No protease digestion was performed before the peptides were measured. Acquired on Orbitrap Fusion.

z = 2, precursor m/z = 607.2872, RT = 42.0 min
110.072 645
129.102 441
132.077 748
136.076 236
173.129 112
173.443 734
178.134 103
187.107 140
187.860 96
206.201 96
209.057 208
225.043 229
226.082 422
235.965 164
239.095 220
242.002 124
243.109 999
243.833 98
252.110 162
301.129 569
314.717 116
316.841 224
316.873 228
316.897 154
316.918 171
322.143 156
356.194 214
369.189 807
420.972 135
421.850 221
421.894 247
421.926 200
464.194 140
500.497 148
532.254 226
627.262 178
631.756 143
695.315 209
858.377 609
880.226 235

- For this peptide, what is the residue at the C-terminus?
  Valine [V].

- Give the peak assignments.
  369.189 (y3 +HNV), 532.254 (y4 +Y), 695.315 (y5 +Y), 858.377 (y6 +Y), 243.109 (b2 +NQ), 356.194 (b3 +I), 226.082 (b2-NH3), 464.194 (int(YYH)), 627.262 (int(YYYH)), 110.072 (immonium H), 136.076 (immonium Y)

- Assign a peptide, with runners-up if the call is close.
  NQIYYYHNV, firm, 99%